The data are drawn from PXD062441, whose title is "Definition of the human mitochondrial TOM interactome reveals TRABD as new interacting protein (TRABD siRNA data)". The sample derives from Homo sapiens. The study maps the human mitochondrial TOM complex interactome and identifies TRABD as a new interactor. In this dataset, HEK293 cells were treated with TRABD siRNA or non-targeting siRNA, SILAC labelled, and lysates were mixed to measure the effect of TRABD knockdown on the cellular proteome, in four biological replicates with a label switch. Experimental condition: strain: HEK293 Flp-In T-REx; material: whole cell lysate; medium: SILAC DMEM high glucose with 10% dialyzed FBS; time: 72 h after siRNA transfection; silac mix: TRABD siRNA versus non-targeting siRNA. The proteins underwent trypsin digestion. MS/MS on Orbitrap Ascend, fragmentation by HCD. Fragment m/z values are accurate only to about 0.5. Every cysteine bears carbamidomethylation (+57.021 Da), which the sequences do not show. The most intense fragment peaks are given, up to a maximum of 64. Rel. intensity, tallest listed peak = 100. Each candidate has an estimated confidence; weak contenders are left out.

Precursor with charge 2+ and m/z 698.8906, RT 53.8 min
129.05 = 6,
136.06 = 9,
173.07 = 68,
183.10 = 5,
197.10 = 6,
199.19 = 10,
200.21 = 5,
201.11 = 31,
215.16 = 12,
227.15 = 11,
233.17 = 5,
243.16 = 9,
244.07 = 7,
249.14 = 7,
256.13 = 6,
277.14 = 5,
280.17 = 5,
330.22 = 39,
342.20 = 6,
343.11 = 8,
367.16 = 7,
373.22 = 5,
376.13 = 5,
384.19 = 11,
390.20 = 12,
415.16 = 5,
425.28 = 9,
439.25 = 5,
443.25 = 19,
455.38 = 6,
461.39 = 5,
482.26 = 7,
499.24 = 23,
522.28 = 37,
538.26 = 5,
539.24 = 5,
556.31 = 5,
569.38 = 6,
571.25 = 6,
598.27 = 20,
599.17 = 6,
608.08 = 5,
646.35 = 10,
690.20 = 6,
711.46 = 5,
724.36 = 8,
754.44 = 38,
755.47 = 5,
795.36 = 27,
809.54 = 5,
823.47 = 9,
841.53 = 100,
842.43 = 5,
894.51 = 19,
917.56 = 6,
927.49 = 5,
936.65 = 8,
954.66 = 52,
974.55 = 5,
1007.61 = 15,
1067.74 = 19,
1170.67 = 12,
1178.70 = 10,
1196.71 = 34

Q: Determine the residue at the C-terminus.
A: K, that is, lysine.

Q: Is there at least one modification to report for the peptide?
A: Yes, it has a heavy SILAC label on K13.

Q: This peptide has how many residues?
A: It contains 13 residues.

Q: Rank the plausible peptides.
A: TVELLSGVVDQTK(+8.01)
How sure: very high

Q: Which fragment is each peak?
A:
ion	m/z
y2	256.13
y3	384.19
y4	499.24
y5	598.27
y7	754.44
y8	841.53
y9	954.66
y10	1067.74
y11	1196.71
b2	201.11
b3	330.22
b4	443.25
b5	556.31
y3-NH3	367.16
y4-NH3	482.26
y8-H2O	823.47
y9-H2O	936.65
y11-H2O	1178.70
b2-H2O	183.10
b4-H2O	425.28
b5-H2O	538.26
a2	173.07
y5 13C	599.17
y7 13C	755.47
y8 13C	842.43